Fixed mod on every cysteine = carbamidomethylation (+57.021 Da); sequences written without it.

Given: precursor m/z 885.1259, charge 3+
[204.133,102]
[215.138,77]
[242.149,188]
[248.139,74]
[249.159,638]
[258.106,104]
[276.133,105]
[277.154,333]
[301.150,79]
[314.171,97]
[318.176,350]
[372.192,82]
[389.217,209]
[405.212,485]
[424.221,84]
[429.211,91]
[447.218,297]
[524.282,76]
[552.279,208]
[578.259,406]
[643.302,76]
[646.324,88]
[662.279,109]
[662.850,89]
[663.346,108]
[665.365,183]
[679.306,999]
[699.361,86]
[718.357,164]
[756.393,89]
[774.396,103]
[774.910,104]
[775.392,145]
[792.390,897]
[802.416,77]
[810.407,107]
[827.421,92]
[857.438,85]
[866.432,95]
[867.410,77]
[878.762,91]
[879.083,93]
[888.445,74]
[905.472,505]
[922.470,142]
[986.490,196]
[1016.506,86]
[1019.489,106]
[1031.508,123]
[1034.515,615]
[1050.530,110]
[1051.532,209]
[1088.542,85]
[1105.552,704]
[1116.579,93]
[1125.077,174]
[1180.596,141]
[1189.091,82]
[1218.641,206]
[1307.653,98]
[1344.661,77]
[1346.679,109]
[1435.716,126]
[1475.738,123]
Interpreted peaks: 204.133: y2 +GK | 318.176: y3 +N | 447.218: y4 +E | 578.259: y5 +M | 679.306: y6 +T | 792.390: y7 +I | 905.472: y8 +I | 1034.515: y9 +E | 1105.552: y10 +A | 1218.641: y11 +L | 1475.738: y13 +EQ | 802.416: y14++ +K | 1051.532: y18++ | 1125.077: y19++ +F | 1189.091: y20++ +Q | 277.154: b2 +YL | 405.212: b3 +Q | 552.279: b4 +F | 665.365: b5 +L | 922.470: b7 +QE | 1050.530: b8 +Q | 1307.653: b10 +KE | 1435.716: b11 +Q | 718.357: b11++ | 774.910: b12++ +L | 301.150: y3-NH3 | 429.211: y4-H2O | 662.279: y6-NH3 | 888.445: y8-NH3 | 1016.506: y9-H2O | 857.438: y15-H2O++ | 986.490: y17-NH3++ | 1180.596: y20-NH3++ | 866.432: b14-NH3++ | 249.159: a2 | 524.282: a4 | 215.138: internal-IT | 242.149: internal-LQ | 248.139: internal-QF-CO | 258.106: internal-QE | 276.133: internal-QF | 314.171: internal-LAE | 389.217: internal-LQF
First choice: YLQFLQEQKEQLAEIITMENGK (near certain)
Formula: C118H189N29O38S | Mass error: +3.4 ppm | Cleavages seen: 18 of 21 | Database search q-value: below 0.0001 | From protein: Malonate-semialdehyde dehydrogenase (iolA, A0ABN3Z6U2) | Location: 77-98 | Precursor neutral mass: 2652.356 Da | Order taken from the database: Y1-L2, Q6-E7, G21-K22

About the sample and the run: Sample from Bacillus atrophaeus ATCC 9372. Sample conditions: strain: ATCC 9372; material: spores; extract: SDS-PAGE single band, trypsin digest. Digested with trypsin. The instrument used was Q Exactive HF.